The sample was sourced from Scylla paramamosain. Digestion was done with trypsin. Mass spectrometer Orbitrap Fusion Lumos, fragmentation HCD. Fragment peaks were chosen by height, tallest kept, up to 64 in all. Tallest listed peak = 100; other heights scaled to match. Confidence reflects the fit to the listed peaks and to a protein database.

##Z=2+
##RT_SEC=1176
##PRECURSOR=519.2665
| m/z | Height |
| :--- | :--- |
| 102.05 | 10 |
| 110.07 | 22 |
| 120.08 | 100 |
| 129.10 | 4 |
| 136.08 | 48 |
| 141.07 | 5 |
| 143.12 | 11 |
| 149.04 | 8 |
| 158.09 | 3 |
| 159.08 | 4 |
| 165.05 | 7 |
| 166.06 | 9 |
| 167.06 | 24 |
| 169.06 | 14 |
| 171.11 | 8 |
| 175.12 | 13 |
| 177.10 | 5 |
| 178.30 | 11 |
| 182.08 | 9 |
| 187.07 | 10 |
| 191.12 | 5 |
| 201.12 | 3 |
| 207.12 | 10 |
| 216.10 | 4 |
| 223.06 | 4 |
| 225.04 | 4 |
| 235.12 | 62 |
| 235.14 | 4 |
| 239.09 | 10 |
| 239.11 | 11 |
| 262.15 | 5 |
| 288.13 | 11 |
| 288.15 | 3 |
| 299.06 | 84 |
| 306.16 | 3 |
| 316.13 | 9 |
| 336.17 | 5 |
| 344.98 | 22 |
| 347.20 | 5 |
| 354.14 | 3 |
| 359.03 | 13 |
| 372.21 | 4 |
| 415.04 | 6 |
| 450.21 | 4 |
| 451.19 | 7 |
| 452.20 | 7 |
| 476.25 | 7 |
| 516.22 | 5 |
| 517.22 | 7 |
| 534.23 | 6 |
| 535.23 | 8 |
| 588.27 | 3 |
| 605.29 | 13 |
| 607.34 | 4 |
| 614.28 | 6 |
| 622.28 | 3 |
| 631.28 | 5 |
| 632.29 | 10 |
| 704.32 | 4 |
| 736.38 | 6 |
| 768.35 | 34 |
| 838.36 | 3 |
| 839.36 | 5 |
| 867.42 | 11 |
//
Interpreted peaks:
175.12: y1
347.20: y3
476.25: y4
605.29: y5
768.35: y6
867.42: y7
171.11: b2
158.09: y1-NH3
588.27: y5-NH3
143.12: a2
102.05: imm. E
136.08: imm. Y
Putative peptide: GLVYEEATR
Estimated confidence: 99%
Calculated mass: 1036.5189 Da
Explained intensity: 21%
Species: Scylla paramamosain
Measured neutral mass: 1036.518 Da
Stretches of unproven order: G1-L2, A7-T8